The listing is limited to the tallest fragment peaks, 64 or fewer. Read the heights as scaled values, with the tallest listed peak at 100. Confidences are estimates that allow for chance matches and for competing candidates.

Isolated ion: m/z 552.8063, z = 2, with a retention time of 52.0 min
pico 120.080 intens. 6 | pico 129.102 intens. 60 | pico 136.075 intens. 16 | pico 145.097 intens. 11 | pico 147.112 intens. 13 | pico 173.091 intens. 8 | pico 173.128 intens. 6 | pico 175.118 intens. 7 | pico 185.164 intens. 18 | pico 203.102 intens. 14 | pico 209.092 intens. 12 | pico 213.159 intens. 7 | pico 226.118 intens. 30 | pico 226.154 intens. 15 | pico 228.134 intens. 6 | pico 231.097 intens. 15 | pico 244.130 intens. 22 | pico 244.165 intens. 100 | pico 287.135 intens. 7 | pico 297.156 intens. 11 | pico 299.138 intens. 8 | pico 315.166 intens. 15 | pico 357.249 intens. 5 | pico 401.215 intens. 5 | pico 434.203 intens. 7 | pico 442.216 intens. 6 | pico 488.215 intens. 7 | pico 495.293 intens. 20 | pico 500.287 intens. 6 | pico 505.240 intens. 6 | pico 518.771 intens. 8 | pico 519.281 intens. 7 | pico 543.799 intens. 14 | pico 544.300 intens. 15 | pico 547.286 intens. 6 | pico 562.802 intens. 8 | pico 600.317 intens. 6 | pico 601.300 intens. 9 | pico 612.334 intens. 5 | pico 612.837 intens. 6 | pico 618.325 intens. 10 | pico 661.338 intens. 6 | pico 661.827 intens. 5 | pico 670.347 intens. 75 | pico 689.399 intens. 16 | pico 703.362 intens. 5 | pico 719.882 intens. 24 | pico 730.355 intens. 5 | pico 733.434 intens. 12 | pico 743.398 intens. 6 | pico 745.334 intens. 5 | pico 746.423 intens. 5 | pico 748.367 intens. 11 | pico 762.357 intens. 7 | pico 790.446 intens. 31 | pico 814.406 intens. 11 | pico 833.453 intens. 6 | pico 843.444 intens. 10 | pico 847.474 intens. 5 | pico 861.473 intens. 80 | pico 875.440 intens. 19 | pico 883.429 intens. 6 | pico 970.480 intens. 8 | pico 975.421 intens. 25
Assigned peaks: 147.112 is y1+ +K; 244.165 is y2+ +P; 357.249 is y3+ +I; 689.399 is y6+ +GQF; 790.446 is y7+ +T; 861.473 is y8+ +A; 495.293 is y9++ +K; 244.130 is b2+ +DK; 315.166 is b3+ +A; 601.300 is b6+ +TGQ; 748.367 is b7+ +F; 129.102 is y1-H2O+; 226.154 is y2-H2O+; 226.118 is b2-H2O+; 297.156 is b3-H2O+; 730.355 is b7-H2O+; 843.444 is b8-H2O+; 543.799 is prec-H2O++; 544.300 is prec-NH3++; 145.097 is int AT-CO; 173.091 is int AT; 287.135 is int TGQ; 434.203 is int TGQF; 120.080 is immonium F
First choice: DKATGQFIPK
Assignment confidence: almost certain
Molecular formula: C50H81N13O15 | Precursor error: +0.5 ppm | Residues the ladder does not order: G5-Q6

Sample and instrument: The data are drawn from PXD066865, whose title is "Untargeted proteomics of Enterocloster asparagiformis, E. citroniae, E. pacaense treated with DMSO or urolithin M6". Recorded for this sample: material: cell lysate; treatment: vehicle (DMSO); time: 4 h. The digesting enzyme was trypsin. The spectra were recorded on Orbitrap Fusion.